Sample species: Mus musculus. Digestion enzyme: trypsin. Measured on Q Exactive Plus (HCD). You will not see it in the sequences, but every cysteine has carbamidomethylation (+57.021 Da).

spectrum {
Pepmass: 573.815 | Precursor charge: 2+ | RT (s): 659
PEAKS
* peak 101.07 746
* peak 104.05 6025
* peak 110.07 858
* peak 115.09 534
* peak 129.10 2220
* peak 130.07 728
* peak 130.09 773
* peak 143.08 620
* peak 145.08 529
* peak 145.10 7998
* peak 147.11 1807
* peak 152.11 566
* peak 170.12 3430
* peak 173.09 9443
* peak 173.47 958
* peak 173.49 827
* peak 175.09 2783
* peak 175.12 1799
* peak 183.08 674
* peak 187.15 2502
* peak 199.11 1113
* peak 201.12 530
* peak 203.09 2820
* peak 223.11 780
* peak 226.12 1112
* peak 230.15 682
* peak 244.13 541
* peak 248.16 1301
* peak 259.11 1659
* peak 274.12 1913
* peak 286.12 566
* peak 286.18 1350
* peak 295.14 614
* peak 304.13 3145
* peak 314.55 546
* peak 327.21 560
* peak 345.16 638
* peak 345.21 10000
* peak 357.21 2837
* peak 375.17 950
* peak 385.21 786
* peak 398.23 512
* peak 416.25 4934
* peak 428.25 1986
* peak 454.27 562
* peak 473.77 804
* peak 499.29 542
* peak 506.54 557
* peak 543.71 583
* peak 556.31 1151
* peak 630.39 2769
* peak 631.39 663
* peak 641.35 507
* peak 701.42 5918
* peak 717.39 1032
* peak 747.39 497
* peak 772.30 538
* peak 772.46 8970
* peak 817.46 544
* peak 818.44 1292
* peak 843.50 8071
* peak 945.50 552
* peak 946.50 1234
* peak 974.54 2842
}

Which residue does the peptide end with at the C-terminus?
Lysine (K).

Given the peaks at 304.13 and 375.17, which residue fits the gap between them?
Here the gap is 71.04, a match for alanine (A) with its residue mass of 71.04.

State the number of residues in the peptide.
11 residues long.

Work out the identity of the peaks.
immonium M	104.05
int. AA-CO	115.09
y1-H2O	129.10
y1-NH3	130.09
int. AA	143.08
a2	145.10
y1	147.11
b2	173.09
int. AM-CO	175.09
int. PT	199.11
int. AM	203.09
y2-H2O	230.15
y2	248.16
int. AMA	274.12
b3-H2O	286.12
int. AK[hydroxyisobutyryl]	286.18
b3	304.13
y3-H2O	327.21
y3	345.21
int. AAK[hydroxyisobutyryl]	357.21
b4	375.17
y4	416.25
int. AAAK[hydroxyisobutyryl]	428.25
y5	630.39
y6	701.42
y7	772.46
y8	843.50
y9	974.54

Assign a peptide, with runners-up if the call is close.
TAMAAAK[hydroxyisobutyryl]APTK
Chance of being right: 90%

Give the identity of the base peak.
What appears at m/z 345.21 is y3, namely the last 3 residues (PTK), charge 1+.

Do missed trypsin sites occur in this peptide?
No site was missed.

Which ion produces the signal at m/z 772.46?
What appears at m/z 772.46 is y7, namely the last 7 residues (AAKAPTK), charge 1+.